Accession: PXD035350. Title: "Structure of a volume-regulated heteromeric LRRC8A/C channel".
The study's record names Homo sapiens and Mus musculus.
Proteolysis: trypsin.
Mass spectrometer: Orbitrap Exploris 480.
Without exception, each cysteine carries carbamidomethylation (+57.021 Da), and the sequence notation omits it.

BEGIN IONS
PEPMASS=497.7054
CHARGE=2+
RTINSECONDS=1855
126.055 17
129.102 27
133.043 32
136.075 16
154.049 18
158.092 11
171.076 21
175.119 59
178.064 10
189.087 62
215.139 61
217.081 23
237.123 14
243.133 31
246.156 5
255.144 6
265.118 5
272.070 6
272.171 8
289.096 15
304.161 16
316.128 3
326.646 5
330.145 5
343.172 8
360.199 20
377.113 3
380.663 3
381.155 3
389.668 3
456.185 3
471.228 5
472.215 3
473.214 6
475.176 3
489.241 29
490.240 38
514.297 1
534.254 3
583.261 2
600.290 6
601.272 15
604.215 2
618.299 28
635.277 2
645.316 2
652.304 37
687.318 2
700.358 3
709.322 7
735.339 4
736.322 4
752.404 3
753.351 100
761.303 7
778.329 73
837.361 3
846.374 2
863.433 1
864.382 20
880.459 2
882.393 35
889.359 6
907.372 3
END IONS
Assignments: 778.329 [y5]; 189.087 [a2]; 175.119 [y1]; 490.240 [y3]; 133.043 [Imm-C(cam)]; 618.299 [y4]; 217.081 [b2]; 304.161 [y2]; 601.272 [y4-NH3]; 158.092 [y1-NH3]; 761.303 [y5-NH3]; 473.214 [y3-NH3]; 889.359 [y6-H2O]; 600.290 [y4-H2O]; 475.176 [CQW internal]; 377.113 [b3]; 381.155 [y5-NH3++]; 907.372 [y6]; 389.668 [y5++]; 380.663 [y5-H2O++]; 604.215 [ECQW internal]
Best match: SECQWER
Est. probability: 0.99
Modifications: only the fixed ones; Molecular formula: C40H59N13O15S; Calculated monoisotopic mass: 993.3974 Da; Mass error: -1.2 ppm; Explained intensity: 41%; Bond coverage: 6 of 6; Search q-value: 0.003; Order taken from the database: none
Likely interfering peptide: LETYENAR (2+, m/z 498.24): 243.133 [b2]; 246.156 [y2]; 360.199 [y3]; 489.241 [y4]; 652.304 [y5]; 753.351 [y6]; 882.393 [y7]